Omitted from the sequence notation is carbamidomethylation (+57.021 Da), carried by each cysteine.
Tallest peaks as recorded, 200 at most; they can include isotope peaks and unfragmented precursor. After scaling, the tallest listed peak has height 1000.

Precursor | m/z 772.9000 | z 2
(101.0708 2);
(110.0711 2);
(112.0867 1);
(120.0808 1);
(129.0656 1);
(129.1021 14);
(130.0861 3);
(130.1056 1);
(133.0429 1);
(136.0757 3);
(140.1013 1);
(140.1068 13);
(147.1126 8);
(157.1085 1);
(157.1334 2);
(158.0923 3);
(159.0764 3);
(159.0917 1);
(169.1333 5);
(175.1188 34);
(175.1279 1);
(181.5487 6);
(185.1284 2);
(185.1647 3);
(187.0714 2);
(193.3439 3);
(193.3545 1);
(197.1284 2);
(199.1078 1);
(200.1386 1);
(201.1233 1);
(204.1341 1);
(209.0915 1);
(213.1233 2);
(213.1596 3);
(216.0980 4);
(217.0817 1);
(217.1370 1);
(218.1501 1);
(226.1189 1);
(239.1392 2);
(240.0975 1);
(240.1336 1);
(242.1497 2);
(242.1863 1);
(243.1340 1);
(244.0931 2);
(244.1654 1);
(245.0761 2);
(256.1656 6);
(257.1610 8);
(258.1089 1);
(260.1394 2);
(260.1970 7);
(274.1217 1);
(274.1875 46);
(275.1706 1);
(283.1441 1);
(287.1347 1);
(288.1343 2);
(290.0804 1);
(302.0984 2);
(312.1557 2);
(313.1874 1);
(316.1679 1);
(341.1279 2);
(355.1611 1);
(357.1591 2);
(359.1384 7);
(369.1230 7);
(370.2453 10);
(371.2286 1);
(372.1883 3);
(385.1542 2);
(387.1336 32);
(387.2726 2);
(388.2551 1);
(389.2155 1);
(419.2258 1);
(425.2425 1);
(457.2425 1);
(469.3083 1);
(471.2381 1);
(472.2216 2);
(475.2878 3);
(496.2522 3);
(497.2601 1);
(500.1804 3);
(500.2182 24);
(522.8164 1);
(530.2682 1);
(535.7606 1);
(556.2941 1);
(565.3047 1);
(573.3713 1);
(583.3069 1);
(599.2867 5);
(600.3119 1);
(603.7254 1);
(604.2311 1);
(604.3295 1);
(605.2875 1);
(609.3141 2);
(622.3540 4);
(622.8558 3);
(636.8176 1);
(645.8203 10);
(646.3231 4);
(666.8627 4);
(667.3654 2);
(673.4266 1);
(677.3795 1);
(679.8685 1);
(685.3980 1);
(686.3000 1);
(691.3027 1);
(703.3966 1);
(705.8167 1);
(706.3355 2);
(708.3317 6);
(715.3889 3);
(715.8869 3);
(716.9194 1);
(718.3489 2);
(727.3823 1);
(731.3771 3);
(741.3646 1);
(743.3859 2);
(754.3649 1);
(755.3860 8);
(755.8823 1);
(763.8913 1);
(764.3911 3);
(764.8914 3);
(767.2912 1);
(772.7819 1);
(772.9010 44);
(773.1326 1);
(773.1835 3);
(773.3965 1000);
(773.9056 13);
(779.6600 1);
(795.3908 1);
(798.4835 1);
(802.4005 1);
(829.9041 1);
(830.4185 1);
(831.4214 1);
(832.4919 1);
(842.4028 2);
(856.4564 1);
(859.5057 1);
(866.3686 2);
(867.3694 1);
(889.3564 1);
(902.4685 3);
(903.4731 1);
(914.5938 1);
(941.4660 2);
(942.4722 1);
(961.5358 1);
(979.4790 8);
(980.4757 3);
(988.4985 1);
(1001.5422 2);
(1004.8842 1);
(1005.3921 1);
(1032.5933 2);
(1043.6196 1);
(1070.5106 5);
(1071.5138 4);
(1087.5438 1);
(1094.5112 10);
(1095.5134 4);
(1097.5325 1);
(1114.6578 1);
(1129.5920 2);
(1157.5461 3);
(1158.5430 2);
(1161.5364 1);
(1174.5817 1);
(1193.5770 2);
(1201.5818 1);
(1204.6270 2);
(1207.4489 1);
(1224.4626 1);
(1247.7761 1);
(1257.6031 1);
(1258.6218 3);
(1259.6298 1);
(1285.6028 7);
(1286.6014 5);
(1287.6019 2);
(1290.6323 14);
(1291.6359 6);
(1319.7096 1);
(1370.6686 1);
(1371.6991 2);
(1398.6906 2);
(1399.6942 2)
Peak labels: 147.1126 y1; 260.1970 y2; 388.2551 y3; 475.2878 y4; 604.3295 y5; 703.3966 y6; 859.5057 y7; 1043.6196 y8; 1114.6578 y9; 622.3540 y10++; 679.8685 y11++; 715.3889 y12++; 187.0714 b2; 302.0984 b3; 686.3000 b6; 842.4028 b7; 941.4660 b8; 471.2381 b8++; 1070.5106 b9; 535.7606 b9++; 1157.5461 b10; 1285.6028 b11; 1398.6906 b12; 129.1021 y1-H2O; 130.0861 y1-NH3; 242.1863 y2-H2O; 370.2453 y3-H2O; 371.2286 y3-NH3; 159.0764 a2; 1257.6031 a11; 763.8913 precursor-H2O++; 764.3911 precursor-NH3++; 772.9010 precursor++; 101.0708 immonium Q; 112.0867 immonium R-NH3; 130.1056 y1-H2O iso1; 622.8558 y10++ iso1; 715.8869 y12++ iso1; 764.8914 precursor-NH3++ iso1; 942.4722 b8 iso1; 1071.5138 b9 iso1; 1158.5430 b10 iso1; 1286.6014 b11 iso1; 1287.6019 b11 iso2; 1399.6942 b12 iso1
Match: DADEAK(prop)RVESQLK [possible]

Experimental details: Organisms in this study: Escherichia coli and Homo sapiens. Experimental condition: strain: A549; material: cells; treatment: no fixation; dose: 1 mM labeling reagent; time: 30 min labeling; medium: Ham's F-12K with 10% FBS. enzyme=trypsin. Instrument: Orbitrap Eclipse (fragmentation by HCD).